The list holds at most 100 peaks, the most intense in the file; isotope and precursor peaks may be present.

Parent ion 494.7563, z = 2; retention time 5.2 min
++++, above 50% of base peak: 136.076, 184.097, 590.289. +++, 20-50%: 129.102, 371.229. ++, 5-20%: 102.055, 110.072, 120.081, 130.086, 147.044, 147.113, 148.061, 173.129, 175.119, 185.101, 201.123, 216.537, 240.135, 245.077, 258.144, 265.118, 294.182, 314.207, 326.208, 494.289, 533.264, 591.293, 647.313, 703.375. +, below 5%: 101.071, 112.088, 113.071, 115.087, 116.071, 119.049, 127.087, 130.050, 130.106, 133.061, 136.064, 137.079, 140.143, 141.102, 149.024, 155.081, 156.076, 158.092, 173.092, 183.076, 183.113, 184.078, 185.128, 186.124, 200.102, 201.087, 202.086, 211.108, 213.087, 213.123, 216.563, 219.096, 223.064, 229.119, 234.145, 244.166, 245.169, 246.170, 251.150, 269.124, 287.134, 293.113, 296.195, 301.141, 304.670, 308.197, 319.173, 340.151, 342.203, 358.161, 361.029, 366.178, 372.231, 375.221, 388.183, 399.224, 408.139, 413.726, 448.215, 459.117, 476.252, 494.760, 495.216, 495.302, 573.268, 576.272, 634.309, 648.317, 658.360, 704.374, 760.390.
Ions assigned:
| m/z | ion |
|---|---|
| 175.119 | y1 |
| 201.123 | a1 |
| 314.207 | a2 |
| 647.313 | y6 |
| 102.055 | imm(E) |
| 101.071 | imm(Q) |
| 760.390 | y7 |
| 319.173 | y3 |
| 158.092 | y1-17 |
| 648.317 | y6 M+1 |
| 448.215 | y4 |
| 576.272 | y5 |
| 112.088 | imm(R-17) |
| 342.203 | b2 |
| 494.760 | precursor^2+ |
Best match: K[Succinyl]LAQESGR
Posterior probability: 40%

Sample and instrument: Sample origin: Mus musculus. The proteins were cleaved with trypsin. The fragmentation method was HCD, and the measurements were made on Q Exactive HF.